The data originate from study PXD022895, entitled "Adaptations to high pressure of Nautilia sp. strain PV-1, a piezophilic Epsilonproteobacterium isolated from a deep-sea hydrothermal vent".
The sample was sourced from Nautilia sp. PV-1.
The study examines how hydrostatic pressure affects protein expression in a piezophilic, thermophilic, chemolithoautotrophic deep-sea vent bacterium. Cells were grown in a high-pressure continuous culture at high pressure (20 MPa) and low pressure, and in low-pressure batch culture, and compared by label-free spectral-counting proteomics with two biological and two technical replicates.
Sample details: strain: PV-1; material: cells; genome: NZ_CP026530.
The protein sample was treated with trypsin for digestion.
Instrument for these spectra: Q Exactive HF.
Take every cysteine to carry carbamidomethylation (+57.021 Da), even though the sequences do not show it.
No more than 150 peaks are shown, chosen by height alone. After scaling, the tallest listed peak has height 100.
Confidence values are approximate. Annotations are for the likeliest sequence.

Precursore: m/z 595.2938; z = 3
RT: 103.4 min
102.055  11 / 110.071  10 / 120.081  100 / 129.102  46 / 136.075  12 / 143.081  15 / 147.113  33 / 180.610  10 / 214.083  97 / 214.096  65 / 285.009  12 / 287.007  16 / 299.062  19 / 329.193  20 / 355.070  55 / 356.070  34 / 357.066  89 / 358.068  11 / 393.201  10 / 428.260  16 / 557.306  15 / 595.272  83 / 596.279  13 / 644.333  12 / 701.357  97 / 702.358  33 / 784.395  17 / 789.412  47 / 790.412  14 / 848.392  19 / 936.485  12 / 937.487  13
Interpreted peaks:
329.193  y3
428.260  y4
557.306  y5
644.333  y6
701.357  y7
848.392  y8
143.081  b2
789.412  b7
936.485  b8
784.395  y8-CH4SO
102.055  immonium E
120.081  immonium F
702.358  y7 iso1
790.412  b7 iso1
937.487  b8 iso1
Rank 1: AAEKFELFM(ox)GSEVGPR - 99%
Molecular formula: C79H122N20O25S
Monoisotopic mass: 1782.8611 Da
Cleavages seen: 8 of 15
Protein match: DNA gyrase subunit B (gyrB, B9L737)
Specificity: one end was not made by the enzyme
Stretches of unproven order: E3-L7, G14-R16